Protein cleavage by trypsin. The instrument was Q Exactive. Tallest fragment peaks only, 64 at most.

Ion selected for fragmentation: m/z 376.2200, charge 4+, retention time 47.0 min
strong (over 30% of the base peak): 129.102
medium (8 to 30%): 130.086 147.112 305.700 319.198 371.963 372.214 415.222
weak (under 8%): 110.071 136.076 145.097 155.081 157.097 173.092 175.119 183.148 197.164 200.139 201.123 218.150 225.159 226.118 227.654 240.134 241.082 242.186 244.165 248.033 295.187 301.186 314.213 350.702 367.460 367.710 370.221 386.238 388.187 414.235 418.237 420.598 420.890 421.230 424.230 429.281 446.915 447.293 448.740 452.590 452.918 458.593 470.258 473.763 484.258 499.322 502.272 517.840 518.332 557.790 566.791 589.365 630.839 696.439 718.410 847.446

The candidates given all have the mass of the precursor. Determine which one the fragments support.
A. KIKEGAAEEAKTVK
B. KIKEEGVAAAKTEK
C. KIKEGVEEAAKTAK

C, i.e. KIKEGVEEAAKTAK. Ion types: b and y; matched: 11 for A, 10 for B and 19 for C.

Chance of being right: 99%
Peak assignments: 129.102 [y1-H2O], 130.086 [y1-NH3], 145.097 [internal-TA-CO], 147.112 [y1], 155.081 [internal-TA-H2O], 157.097 [internal-GV], 173.092 [internal-TA], 200.139 [y2-H2O], 201.123 [y2-NH3], 218.150 [y2], 225.159 [b2-NH3], 242.186 [b2], 295.187 [y6^2], 301.186 [y3-H2O], 319.198 [y3], 350.702 [y7-H2O^2], 371.963 [prec-NH3^4], 372.214 [prec-NH3^4+i], 414.235 [internal-KEGV], 415.222 [y8-H2O^2], 420.890 [y12^3], 424.230 [y8^2], 429.281 [y4-H2O], 447.293 [y4], 448.740 [b8-NH3^2], 452.590 [b13^3], 458.593 [y13^3], 473.763 [y9^2], 484.258 [b9-NH3^2], 499.322 [b4], 502.272 [y10^2], 518.332 [y5], 557.790 [y11-H2O^2], 566.791 [y11^2], 589.365 [y6], 630.839 [y12^2], 718.410 [y7], 847.446 [y8]